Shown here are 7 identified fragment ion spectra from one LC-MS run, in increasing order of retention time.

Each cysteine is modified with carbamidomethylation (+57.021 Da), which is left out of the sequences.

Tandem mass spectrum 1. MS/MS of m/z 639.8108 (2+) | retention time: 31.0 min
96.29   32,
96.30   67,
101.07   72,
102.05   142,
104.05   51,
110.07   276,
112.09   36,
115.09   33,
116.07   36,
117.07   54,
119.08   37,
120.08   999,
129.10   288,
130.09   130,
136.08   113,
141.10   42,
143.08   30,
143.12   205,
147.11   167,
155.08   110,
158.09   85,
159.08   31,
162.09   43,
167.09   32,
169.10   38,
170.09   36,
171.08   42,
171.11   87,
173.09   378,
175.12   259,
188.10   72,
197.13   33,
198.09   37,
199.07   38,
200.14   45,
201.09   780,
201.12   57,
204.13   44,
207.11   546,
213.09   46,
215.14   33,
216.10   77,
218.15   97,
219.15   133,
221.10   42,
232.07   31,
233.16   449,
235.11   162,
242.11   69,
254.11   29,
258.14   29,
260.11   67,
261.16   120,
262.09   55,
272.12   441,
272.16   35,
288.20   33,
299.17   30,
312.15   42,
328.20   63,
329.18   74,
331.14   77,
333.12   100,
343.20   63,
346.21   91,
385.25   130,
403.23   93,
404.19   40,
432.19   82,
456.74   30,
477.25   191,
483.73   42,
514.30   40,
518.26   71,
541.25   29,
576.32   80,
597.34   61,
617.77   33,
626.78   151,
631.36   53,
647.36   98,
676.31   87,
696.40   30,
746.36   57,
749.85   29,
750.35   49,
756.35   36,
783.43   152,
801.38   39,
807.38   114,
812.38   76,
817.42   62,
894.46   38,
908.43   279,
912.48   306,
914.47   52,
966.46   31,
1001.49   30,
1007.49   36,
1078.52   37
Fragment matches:
y1 147.11
y2 218.15
y3 346.21
y4 477.25
y5 576.32
y7 807.38
y7++ 404.19
y8 908.43
y9 1007.49
b2 201.09
b3 272.12
y1-H2O 129.10
y1-NH3 130.09
y2-H2O 200.14
y2-NH3 201.12
y3-H2O 328.20
y3-NH3 329.18
b3-H2O 254.11
a2 173.09
int AVT 272.16
int CAV 331.14
int TCA 333.12
int AVTC 432.19
Imm-Q 101.07
Imm-E 102.05
Imm-M 104.05
Likeliest peptide: AEAVTCAVMQAK (prob. 0.99)
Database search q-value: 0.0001
Protein: UDP-N-acetylmuramoyl-L-alanyl-D-glutamate--2,6-diaminopimelate ligase (murE, Q8X9Z2)
Location: 445-456
Organism: Escherichia coli
Residues the ladder does not order: A1-E2, C6-A7

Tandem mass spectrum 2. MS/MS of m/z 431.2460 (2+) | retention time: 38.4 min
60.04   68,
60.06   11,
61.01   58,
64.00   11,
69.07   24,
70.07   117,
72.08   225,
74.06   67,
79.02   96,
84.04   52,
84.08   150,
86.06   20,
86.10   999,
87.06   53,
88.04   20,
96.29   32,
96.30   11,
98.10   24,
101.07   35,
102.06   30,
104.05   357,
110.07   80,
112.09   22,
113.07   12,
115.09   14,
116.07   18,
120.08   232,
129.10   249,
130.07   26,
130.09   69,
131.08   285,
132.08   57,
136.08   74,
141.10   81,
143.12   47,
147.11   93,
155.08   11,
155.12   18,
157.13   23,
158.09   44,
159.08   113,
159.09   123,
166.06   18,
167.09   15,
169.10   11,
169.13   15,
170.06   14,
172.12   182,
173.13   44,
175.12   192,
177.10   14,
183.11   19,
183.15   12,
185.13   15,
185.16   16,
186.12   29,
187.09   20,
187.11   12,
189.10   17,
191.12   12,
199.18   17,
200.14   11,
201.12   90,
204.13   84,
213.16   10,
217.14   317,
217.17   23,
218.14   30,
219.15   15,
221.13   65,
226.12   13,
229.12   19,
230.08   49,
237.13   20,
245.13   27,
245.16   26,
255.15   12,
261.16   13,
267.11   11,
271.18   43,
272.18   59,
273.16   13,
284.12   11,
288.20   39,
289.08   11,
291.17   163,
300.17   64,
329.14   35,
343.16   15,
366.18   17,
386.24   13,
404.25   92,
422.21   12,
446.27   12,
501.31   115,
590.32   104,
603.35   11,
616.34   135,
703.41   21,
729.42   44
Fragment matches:
y1 147.11
y2 204.13
y3 291.17
y4 404.25
y5 590.32
y6 703.41
b2 159.08
y1-H2O 129.10
y1-NH3 130.09
y2-H2O 186.12
y2-NH3 187.11
y3-H2O 273.16
y4-H2O 386.24
a1 60.04
a2 131.08
Imm-K-NH3 84.08
Imm-L/I 86.10
Imm-W 159.09
Likeliest peptide: SALWLSGK (prob. 0.99)
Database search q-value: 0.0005
Protein: 4-hydroxy-tetrahydrodipicolinate reductase (dapB, P58209)
Location: 250-257
Organism: Escherichia coli
Residues the ladder does not order: S1-A2

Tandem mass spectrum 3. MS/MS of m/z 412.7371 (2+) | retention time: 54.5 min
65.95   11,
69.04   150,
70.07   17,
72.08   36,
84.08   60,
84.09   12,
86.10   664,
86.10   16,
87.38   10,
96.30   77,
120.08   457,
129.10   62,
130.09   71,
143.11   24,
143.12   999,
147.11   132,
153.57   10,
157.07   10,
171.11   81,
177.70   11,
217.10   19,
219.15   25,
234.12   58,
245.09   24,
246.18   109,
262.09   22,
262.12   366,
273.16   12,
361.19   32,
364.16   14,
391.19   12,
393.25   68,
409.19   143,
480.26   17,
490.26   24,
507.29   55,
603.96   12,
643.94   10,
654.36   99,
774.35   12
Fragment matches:
y1 147.11
y2 246.18
y3 393.25
y4 507.29
y5 654.36
b2 171.11
y1-H2O 129.10
y1-NH3 130.09
y4-NH3 490.26
a2 143.12
int FN-CO 234.12
int FN 262.12
int NFV 361.19
int FNF 409.19
Imm-V 72.08
Imm-K-NH3 84.08
Imm-L/I 86.10
Imm-F 120.08
Likeliest peptide: GLFNFVK (prob. 0.99)
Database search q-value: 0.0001
Protein: Potassium binding protein Kbp (kbp, P0ADE6)
Location: 2-8
Organism: Escherichia coli
Residues the ladder does not order: G1-L2

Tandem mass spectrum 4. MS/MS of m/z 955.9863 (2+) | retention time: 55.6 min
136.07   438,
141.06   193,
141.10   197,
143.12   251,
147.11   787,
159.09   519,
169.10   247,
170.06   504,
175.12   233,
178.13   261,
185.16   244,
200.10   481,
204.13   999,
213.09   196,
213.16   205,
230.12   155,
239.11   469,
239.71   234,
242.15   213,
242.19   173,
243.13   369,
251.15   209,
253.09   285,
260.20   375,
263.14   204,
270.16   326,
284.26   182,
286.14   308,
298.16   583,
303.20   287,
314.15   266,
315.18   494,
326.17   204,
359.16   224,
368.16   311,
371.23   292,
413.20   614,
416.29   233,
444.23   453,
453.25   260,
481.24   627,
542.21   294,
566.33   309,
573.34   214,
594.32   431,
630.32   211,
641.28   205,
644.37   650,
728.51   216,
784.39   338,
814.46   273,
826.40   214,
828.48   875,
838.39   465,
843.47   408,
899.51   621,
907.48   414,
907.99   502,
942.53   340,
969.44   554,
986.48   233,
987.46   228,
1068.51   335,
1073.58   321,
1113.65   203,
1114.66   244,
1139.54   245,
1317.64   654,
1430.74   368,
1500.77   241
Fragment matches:
y1 147.11
y2 260.20
y5 573.34
y6 644.37
y8 843.47
y9 942.53
y10 1073.58
y12 1317.64
y13 1430.74
y14++ 784.39
b2 243.13
b4 481.24
b5 594.32
b7 838.39
b8 969.44
b9 1068.51
b10 1139.54
b15++ 826.40
y2-H2O 242.19
y3-NH3 371.23
b3-H2O 326.17
a4 453.25
a5 566.33
int QAN 314.15
int ETH 368.16
Likeliest peptide: IETHLEDMVAQANAQLK (prob. 0.99)
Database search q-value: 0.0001
Protein: Protein YdgA (ydgA, P77804)
Location: 29-45
Organism: Escherichia coli
Residues the ladder does not order: I1-E2, E6-D7, N13-Q15

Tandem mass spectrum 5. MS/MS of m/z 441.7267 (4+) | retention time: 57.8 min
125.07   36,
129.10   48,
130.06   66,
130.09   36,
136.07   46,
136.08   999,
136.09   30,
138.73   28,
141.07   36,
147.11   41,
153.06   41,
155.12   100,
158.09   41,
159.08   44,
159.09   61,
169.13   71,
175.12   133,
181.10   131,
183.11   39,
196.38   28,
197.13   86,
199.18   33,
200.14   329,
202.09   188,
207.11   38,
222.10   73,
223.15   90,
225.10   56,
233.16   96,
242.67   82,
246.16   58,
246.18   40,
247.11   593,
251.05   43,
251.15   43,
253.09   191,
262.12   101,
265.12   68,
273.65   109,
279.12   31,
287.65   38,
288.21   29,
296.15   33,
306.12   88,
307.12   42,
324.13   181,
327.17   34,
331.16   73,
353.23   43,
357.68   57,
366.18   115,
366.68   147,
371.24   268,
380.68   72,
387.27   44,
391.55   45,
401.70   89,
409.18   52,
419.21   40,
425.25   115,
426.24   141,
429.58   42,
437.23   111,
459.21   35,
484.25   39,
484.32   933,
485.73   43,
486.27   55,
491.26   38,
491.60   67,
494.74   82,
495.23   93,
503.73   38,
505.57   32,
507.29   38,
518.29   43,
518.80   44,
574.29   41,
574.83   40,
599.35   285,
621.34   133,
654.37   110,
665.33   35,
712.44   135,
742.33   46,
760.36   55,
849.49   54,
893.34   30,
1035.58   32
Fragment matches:
y2 288.21
y3 387.27
y4 484.32
y4++ 242.67
y5 599.35
y6 712.44
y7 849.49
y7++ 425.25
y8 1035.58
y8++ 518.29
y9++ 574.83
y12+++ 491.26
a2 265.12
p-H2O++++ 437.23
int PVR 353.23
int DHI 366.18
int HIWH 574.29
Imm-Y 136.08
Imm-W 159.09
y8++ iso1 518.80
Likeliest peptide: EYADHIWHIDPVRL (prob. 0.99)
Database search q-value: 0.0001
Protein: Glycogen phosphorylase (glgP, P0AC86)
Location: 802-815
Organism: Escherichia coli
Residues the ladder does not order: E1-Y2, A3-H5, R13-L14

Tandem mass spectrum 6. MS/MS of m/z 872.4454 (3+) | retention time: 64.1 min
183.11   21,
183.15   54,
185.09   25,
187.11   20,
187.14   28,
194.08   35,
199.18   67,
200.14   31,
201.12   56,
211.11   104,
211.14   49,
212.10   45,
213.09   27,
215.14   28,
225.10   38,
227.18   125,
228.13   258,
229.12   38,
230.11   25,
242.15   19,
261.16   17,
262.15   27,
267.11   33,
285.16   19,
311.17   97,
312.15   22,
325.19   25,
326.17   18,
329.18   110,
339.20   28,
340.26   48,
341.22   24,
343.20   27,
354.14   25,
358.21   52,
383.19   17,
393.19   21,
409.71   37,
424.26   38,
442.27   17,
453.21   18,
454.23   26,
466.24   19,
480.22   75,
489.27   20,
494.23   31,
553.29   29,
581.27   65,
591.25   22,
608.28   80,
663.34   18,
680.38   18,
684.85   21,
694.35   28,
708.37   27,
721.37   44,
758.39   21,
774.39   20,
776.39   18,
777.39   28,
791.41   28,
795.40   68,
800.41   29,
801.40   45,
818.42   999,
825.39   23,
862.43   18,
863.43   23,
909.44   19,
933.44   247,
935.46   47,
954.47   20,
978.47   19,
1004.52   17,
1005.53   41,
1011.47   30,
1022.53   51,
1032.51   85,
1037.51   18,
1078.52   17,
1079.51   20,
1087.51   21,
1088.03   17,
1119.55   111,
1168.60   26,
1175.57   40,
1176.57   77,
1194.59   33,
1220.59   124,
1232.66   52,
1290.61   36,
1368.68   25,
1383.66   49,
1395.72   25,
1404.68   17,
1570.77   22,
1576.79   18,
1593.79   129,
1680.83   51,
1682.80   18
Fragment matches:
y2 262.15
y3 393.19
y4 480.22
y5 608.28
y6 721.37
y7 818.42
y7++ 409.71
y8 933.44
y9 1032.51
y10 1119.55
y11 1220.59
y12 1383.66
y14 1593.79
y15 1680.83
y16++ 909.44
y22++ 1194.59
b2 228.13
b3 329.18
b4 442.27
b10 1022.53
b12 1232.66
b13 1395.72
b19++ 1004.52
y5-NH3 591.25
y7-H2O 800.41
y7-NH3 801.40
y20-H2O++ 1078.52
b2-NH3 211.11
b3-H2O 311.17
b4-H2O 424.26
b6-NH3 553.29
a2 200.14
int PL-CO 183.15
int SP 185.09
int SV 187.11
int TL-CO 187.14
int VE-CO 201.12
int PL 211.14
int QT-H2O 212.10
int DP 213.09
int TL 215.14
int HS 225.10
int VE 229.12
int QT 230.11
int LQ 242.15
int EH 267.11
int QTL-H2O 325.19
int DPL 326.17
int PLQ 339.20
int LGAV 341.22
int QTL 343.20
int EHS 354.14
int VEHS 453.21
int DPLQ 454.23
Likeliest peptide: VQTLGAVEHSPLYTSVDPLQSMSR (prob. 0.99)
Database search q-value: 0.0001
Protein: Metalloprotease TldD (tldD, P0AGG8)
Location: 108-131
Organism: Escherichia coli
Residues the ladder does not order: V1-Q2, G5-E8, P11-L12, S23-R24

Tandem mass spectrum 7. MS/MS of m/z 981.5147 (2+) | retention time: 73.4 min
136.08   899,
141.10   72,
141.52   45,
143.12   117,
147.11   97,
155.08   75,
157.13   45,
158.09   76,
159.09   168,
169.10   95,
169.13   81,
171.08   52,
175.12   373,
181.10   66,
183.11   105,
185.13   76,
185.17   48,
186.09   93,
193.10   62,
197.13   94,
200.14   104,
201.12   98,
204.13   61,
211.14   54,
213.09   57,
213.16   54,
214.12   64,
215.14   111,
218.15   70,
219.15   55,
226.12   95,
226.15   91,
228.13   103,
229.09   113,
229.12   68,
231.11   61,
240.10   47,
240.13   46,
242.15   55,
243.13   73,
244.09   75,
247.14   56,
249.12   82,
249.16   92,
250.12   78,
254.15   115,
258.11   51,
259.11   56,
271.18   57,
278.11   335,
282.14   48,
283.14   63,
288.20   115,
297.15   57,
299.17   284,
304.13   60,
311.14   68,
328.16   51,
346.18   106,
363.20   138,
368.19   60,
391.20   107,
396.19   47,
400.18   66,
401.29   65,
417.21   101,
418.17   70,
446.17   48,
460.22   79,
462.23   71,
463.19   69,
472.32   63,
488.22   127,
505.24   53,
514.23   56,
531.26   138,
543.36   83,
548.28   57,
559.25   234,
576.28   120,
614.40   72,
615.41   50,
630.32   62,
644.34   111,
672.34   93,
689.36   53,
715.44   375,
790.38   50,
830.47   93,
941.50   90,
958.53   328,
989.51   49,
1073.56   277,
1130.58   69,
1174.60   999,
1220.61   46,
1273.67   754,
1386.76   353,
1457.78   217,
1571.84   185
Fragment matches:
y1 175.12
y2 288.20
y3 401.29
y4 472.32
y5 543.36
y6 614.40
y7 715.44
y8 830.47
y9 958.53
y10 1073.56
y11 1174.60
y12 1273.67
y13 1386.76
y14 1457.78
y15 1571.84
b3 278.11
b4 391.20
b5 505.24
b6 576.28
b7 689.36
y1-NH3 158.09
y2-NH3 271.18
y9-NH3 941.50
b5-NH3 488.22
b6-NH3 559.25
b7-NH3 672.34
a3 250.12
a4 363.20
a6 548.28
int AL-CO 157.13
int VT-H2O 183.11
int AL 185.13
int LV-CO 185.17
int NA 186.09
int IN-CO 200.14
int VT 201.12
int LV 213.16
int AAA 214.12
int IN 228.13
int DQ 244.09
int INA 299.17
Imm-Y 136.08
Likeliest peptide: GGYINALVTDQDTAAAILR (prob. 0.99)
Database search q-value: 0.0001
Protein: Transcriptional regulator LsrR (lsrR, Q8XAY6)
Location: 298-316
Organism: Escherichia coli
Residues the ladder does not order: G1-Y3

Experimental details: Material from Escherichia coli was analysed. Enzyme used for proteolysis: trypsin. Instrument = Q Exactive; fragmentation = HCD.